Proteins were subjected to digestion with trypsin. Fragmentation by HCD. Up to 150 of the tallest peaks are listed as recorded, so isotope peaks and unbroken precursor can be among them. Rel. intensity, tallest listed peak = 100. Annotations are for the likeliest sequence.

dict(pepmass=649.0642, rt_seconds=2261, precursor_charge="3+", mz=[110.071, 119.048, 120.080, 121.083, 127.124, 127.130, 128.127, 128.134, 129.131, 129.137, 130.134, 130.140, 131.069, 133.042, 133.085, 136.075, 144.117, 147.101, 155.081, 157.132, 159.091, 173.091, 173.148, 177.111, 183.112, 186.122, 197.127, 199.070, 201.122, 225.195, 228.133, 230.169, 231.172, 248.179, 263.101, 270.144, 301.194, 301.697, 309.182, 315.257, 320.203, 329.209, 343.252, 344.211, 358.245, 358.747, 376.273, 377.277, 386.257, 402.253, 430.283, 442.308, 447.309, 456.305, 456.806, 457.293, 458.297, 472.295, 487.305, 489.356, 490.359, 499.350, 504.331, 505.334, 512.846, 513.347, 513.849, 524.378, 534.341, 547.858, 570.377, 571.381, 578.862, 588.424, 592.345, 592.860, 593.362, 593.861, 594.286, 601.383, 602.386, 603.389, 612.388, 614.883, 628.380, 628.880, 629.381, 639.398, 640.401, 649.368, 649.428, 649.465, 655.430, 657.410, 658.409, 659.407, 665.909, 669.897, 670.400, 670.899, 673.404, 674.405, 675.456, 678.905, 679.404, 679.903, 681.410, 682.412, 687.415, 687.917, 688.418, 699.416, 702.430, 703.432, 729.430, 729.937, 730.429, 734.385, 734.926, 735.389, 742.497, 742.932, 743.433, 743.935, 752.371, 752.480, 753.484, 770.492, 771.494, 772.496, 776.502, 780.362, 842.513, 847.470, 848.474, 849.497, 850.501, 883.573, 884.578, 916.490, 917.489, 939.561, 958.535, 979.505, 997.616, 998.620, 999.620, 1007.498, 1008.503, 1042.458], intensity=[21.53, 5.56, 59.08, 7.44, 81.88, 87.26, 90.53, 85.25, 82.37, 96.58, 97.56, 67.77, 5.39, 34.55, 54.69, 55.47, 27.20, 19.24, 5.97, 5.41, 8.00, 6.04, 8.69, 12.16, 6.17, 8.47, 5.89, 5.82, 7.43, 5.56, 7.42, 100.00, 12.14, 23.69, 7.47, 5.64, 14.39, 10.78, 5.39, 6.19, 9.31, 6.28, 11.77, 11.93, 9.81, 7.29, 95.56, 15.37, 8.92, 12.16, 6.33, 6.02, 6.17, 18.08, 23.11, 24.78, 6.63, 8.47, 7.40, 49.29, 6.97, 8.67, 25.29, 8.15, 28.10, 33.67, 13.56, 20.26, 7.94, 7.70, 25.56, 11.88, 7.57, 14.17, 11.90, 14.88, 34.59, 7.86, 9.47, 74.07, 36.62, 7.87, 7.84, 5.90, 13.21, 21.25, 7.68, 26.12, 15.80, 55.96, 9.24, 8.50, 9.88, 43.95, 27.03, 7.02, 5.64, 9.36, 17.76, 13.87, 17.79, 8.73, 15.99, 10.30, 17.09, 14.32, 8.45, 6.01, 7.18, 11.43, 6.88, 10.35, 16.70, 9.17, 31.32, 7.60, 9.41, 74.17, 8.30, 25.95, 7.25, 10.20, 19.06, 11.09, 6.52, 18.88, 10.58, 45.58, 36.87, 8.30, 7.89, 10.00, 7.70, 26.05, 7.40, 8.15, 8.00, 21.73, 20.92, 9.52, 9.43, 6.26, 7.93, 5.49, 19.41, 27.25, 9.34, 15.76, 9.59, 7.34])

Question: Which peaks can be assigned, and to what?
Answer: 376.273 y1+, 504.331 y2+, 601.383 y3+, 301.194 y3++, 702.430 y4+, 849.497 y5+, 344.211 b1+, 457.293 b2+, 570.377 b3+, 657.410 b4+, 770.492 b5+, 883.573 b6+, 997.616 b7+, 487.305 y2-NH3+, 679.404 y10-H2O++, 639.398 b4-H2O+, 752.480 b5-H2O+, 742.497 a5+, 120.080 imm. F, 230.169 tag ion, 127.124 tag reporter, 127.130 tag reporter, 128.127 tag reporter, 128.134 tag reporter, 129.131 tag reporter, 129.137 tag reporter, 130.134 tag reporter, 130.140 tag reporter, 121.083 imm. F isotope, 231.172 tag ion isotope, 301.697 y3++ isotope, 377.277 y1+ isotope, 458.297 b2+ isotope, 505.334 y2+ isotope, 571.381 b3+ isotope, 602.386 y3+ isotope, 603.389 y3+ 2nd isotope, 640.401 b4-H2O+ isotope, 658.409 b4+ isotope, 659.407 b4+ 2nd isotope, 679.903 y10-H2O++ isotope, 703.432 y4+ isotope, 753.484 b5-H2O+ isotope, 771.494 b5+ isotope, 772.496 b5+ 2nd isotope, 850.501 y5+ isotope, 884.578 b6+ isotope

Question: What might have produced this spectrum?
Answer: (tmt)-NIISLLNVFTPQK(tmt)
Match confidence: 99%

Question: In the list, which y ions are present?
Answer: y1, y2, y3, y4 and y5.

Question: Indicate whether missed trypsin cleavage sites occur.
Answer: Zero missed sites.

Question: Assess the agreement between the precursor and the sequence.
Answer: Referenced to the computed m/z of 649.0677, the error is -5.4 ppm.